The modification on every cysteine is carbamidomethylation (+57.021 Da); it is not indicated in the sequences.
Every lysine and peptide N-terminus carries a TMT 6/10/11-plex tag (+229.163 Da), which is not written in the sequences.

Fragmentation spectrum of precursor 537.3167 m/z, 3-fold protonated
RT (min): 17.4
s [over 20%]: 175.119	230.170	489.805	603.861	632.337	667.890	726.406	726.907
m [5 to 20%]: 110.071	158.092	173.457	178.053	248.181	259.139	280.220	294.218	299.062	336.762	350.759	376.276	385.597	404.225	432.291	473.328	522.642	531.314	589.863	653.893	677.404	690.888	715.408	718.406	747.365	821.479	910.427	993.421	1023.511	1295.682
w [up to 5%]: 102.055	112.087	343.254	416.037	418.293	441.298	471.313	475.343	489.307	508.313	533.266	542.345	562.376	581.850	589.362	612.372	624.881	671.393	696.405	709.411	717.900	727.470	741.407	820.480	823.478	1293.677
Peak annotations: y_1 +R = 175.119, y_3 +QT = 404.225, y_4 +E = 533.266, y_5 +V = 632.337, y_6 +D = 747.365, y_7 +Y = 910.427, y_8 +I = 1023.511, b_1 2+ +K = 294.218, b_2 2+ +I = 350.759, b_3 2+ +Y = 432.291, b_4 2+ +D = 489.805, b_6 2+ +VE = 603.861, b_7 2+ +Q = 667.890, b_8 2+ +T = 718.406, y_1-NH3 = 158.092, y_2-NH3 = 259.139, b_8-H2O 2+ = 709.411, precursor-H2O 3+ = 531.314, Imm-E = 102.055, Imm-R-NH3 = 112.087, cleaved tag = 230.170
Possible peptides:
  KIYDVEQTR (prob. 99%)
Mods: only the fixed ones
Precursor error: +2.6 ppm
Matched intensity: 43%
From protein: Ras GTPase-activating-like protein IQGAP2 (IQGAP2, Q13576)
Stretches of unproven order: none

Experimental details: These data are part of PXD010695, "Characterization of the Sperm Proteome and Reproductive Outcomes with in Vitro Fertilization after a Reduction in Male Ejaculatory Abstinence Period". Source species: Homo sapiens. Sample details: material: sperm from semen; clinical group: normal. Cleaved with trypsin. Instrument: Orbitrap Fusion (fragmentation by HCD).